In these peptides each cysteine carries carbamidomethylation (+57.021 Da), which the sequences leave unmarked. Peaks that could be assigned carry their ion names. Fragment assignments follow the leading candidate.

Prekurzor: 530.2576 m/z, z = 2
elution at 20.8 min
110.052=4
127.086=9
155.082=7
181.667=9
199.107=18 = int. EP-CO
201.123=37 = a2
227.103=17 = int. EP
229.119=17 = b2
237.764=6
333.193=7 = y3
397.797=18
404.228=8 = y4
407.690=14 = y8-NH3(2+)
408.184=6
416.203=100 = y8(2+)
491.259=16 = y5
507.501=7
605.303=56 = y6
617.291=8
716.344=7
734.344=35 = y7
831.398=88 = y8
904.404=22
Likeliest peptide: VEPENSASAR
Chance of being right: 0.99
Modifications: none
Molecular formula: C42H70N14O18
Error: +1.3 ppm
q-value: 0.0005
Taxon: Mycobacterium tuberculosis
Measured neutral mass: 1058.501 Da

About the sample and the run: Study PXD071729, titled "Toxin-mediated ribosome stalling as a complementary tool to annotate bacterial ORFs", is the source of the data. Source species: Mycobacterium tuberculosis H37Rv. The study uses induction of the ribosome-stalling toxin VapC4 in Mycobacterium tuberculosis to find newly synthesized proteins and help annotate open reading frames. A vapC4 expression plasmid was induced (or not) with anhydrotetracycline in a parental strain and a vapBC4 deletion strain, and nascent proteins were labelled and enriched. Proteolysis was carried out with trypsin. The data come from Orbitrap Eclipse.